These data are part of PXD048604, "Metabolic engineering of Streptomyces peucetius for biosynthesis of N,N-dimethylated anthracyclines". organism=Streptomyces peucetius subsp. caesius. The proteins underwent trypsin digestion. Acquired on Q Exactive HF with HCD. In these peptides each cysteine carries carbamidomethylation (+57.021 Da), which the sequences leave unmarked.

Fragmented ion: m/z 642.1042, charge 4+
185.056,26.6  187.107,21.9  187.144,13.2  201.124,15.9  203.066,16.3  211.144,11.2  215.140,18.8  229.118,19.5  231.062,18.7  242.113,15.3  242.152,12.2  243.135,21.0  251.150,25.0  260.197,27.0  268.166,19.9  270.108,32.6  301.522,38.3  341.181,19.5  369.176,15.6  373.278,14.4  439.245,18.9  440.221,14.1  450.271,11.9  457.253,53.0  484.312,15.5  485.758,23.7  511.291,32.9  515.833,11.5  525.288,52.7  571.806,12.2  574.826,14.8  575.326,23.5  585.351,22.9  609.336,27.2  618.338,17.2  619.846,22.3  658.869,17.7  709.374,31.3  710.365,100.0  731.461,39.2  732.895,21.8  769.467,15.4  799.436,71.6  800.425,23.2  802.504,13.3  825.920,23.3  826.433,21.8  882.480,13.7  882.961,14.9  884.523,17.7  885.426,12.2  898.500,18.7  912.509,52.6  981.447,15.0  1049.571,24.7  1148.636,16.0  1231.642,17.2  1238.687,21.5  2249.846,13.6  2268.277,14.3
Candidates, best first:
- ATLEIRDLHVSVEADNATKEILK (prob. 0.90)
Modified residues: none | Calculated mass: 2564.3810 Da | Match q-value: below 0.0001 | Measured neutral mass: 2564.388 Da
Matched peaks:
b7 799.436
b9 2+ 525.288
b8 912.509
y6 731.461
y13 2+ 709.374
b11-H2O 2+ 609.336
y2 260.197
b9 1049.571
y22-H2O 2+ 1238.687
b3-H2O 268.166
b12-H2O 2+ 658.869
y11 1231.642
b11 2+ 618.338
b10 1148.636
y4-H2O 484.312
b10 2+ 574.826
y3 373.278
y7 802.504
y3 2+ 187.144